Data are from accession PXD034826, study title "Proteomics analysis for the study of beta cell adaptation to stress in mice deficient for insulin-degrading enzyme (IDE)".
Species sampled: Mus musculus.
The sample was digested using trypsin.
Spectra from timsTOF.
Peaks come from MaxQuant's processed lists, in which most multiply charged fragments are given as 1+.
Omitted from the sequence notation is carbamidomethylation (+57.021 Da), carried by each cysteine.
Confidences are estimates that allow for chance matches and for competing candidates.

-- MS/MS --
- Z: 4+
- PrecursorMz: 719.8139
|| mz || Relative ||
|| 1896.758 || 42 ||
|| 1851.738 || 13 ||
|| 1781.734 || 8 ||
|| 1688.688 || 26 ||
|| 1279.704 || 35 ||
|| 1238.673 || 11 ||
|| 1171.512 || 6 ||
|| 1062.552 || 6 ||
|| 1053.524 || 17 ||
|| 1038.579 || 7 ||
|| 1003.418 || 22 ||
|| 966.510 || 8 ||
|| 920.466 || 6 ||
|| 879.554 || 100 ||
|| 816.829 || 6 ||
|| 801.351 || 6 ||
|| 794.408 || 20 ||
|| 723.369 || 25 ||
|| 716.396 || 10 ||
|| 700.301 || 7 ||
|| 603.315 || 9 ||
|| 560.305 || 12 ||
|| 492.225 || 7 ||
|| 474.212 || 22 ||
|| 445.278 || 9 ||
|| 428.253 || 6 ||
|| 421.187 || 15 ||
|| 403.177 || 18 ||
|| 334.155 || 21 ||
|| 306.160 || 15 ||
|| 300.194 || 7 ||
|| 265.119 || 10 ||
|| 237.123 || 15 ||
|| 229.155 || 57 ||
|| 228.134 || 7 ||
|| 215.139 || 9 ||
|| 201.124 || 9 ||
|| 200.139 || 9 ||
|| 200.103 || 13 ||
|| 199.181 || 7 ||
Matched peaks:
  1896.758 b19
  1688.688 y16
  723.369 y6
  794.408 y7
  237.123 a2
  421.187 internal WAY
  1851.738 y17
  200.103 internal AAG
  560.305 y5
  265.119 b2
  445.278 y4
  1781.734 b18
  300.194 y3-NH3
  428.253 y4-NH3
Best hit: YTYGPGATTIYPAAGGSDDWAYDQGIK with a calcium ion in place of two protons (+37.947 Da); the site is not settled [low, 40%]; else something else [low, 60%]
Measured neutral mass: 2875.226 Da